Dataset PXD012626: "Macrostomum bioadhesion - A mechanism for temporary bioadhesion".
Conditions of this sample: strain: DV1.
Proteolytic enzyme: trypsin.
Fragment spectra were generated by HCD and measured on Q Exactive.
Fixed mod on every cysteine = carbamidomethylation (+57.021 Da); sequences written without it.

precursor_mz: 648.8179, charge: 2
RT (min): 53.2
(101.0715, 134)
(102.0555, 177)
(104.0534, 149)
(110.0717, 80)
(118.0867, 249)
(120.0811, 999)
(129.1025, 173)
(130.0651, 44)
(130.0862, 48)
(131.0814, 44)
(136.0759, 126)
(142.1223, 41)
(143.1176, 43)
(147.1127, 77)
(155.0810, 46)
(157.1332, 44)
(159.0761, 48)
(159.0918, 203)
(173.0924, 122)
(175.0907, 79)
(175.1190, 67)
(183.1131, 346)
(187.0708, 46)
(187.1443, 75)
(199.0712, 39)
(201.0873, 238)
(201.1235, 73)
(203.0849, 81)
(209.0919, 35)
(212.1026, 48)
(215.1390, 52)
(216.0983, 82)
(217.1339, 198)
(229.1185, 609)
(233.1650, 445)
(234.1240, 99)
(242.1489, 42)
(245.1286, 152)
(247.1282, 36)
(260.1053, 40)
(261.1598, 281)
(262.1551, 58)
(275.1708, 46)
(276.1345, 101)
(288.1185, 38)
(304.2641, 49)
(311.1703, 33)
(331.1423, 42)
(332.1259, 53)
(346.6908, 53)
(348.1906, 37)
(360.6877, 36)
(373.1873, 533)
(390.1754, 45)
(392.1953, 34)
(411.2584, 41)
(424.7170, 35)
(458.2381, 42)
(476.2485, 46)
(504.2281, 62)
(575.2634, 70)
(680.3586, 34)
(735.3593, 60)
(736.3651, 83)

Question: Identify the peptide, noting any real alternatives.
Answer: {"FLSQPFQMAEV": "99%"}

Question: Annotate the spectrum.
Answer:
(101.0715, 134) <Q immonium>
(102.0555, 177) <E immonium>
(104.0534, 149) <M immonium>
(110.0717, 80) <?>
(118.0867, 249) <y1>
(120.0811, 999) <F immonium>
(129.1025, 173) <?>
(130.0651, 44) <?>
(130.0862, 48) <?>
(131.0814, 44) <?>
(136.0759, 126) <?>
(142.1223, 41) <?>
(143.1176, 43) <?>
(147.1127, 77) <?>
(155.0810, 46) <?>
(157.1332, 44) <?>
(159.0761, 48) <?>
(159.0918, 203) <?>
(173.0924, 122) <?>
(175.0907, 79) <?>
(175.1190, 67) <?>
(183.1131, 346) <?>
(187.0708, 46) <?>
(187.1443, 75) <?>
(199.0712, 39) <?>
(201.0873, 238) <?>
(201.1235, 73) <?>
(203.0849, 81) <?>
(209.0919, 35) <?>
(212.1026, 48) <?>
(215.1390, 52) <?>
(216.0983, 82) <?>
(217.1339, 198) <?>
(229.1185, 609) <y2-H2O>
(233.1650, 445) <a2>
(234.1240, 99) <?>
(242.1489, 42) <?>
(245.1286, 152) <?>
(247.1282, 36) <y2>
(260.1053, 40) <?>
(261.1598, 281) <b2>
(262.1551, 58) <?>
(275.1708, 46) <?>
(276.1345, 101) <?>
(288.1185, 38) <?>
(304.2641, 49) <?>
(311.1703, 33) <?>
(331.1423, 42) <internal QMA>
(332.1259, 53) <internal MAE>
(346.6908, 53) <?>
(348.1906, 37) <b3>
(360.6877, 36) <?>
(373.1873, 533) <internal QPF>
(390.1754, 45) <?>
(392.1953, 34) <?>
(411.2584, 41) <?>
(424.7170, 35) <?>
(458.2381, 42) <b4-H2O>
(476.2485, 46) <b4>
(504.2281, 62) <internal PFQM>
(575.2634, 70) <internal PFQMA>
(680.3586, 34) <?>
(735.3593, 60) <?>
(736.3651, 83) <?>

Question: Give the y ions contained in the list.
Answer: y1 and y2.

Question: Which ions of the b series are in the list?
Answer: b2, b3 and b4.

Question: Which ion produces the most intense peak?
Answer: It is F immonium at m/z 120.0811: the immonium ion of phenylalanine.